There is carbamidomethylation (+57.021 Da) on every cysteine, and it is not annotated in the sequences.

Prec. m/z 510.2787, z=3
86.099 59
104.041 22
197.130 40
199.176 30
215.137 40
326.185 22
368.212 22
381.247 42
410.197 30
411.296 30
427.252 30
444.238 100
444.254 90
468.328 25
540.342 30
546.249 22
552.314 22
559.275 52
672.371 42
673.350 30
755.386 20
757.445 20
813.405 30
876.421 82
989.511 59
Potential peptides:
  ELAILLGM(ox)LDPAEK - probable
Modifications: oxidation on M8 | Molecular formula: C68H117N15O22S | Monoisotopic mass: 1527.8218 Da | Explained intensity: 56% | Backbone bonds with an ion: 7 of 13 | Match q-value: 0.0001 | Organism: Homo sapiens | Stretches of unproven order: E1-I4, P11-K14
Interpreted peaks:
444.238 → y(4)
559.275 → y(5)
672.371 → y(6)
410.197 → y(7)²⁺
876.421 → y(8)
989.511 → y(9)
427.252 → b(4)
540.342 → b(5)
215.137 → a(2)
411.296 → int(LAIL)
86.099 → imm L/I

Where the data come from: Biological source: Homo sapiens. The sample: strain: induced pluripotent stem cell line 606A1, passage 46; material: cell lysate. For digestion, trypsin was used. The spectra were recorded on TripleTOF 5600.